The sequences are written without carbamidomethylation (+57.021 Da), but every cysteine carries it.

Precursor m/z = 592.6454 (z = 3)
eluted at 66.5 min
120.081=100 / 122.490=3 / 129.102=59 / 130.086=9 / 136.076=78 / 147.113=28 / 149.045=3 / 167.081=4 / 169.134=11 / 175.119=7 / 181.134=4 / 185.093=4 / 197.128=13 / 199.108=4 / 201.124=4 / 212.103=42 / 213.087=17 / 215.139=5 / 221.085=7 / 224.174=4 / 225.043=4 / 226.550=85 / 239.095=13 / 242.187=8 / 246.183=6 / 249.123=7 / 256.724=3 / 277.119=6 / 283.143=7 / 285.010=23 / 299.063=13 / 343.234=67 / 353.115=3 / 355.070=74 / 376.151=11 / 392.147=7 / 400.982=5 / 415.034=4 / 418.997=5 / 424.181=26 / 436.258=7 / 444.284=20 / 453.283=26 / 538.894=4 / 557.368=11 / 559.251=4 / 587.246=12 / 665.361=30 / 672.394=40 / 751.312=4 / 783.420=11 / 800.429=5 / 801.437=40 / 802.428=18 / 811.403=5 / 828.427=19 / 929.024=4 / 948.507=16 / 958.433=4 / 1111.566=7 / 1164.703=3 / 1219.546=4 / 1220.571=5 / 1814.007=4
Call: KIPNPDYFEDLTPVK 0.99
Chemical formula: C83H126N18O25 | Error: +0.1 ppm | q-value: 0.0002 | Observed mass: 1774.914 Da
Annotated peaks:
F immonium	120.081
Y immonium	136.076
y3	343.234
y1-H2O	129.102
int. PN	212.103
y6	672.394
y7	801.437
b6	665.361
y1	147.113
b4	453.283
int. PNPD	424.181
y4	444.284
b7	828.427
int. PD	213.087
y8	948.507
int. PV	197.128
int. PNPDY	587.246
y7-H2O	783.420
y5	557.368
int. PV-CO	169.134
int. PDY	376.151
y1-NH3	130.086
b2	242.187
int. FE-CO	249.123
b4-NH3	436.258
y9	1111.566
int. FED	392.147
y2	246.183
int. FE	277.119
a7	800.429
int. LT	215.139
b7-NH3	811.403
int. PD-CO	185.093
b2-H2O	224.174
int. TP	199.108

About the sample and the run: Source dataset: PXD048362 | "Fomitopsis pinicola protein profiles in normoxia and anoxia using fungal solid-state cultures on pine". Sample from Fomitopsis pinicola. The peptides result from digestion with trypsin. Instrument used: Orbitrap Exploris 480.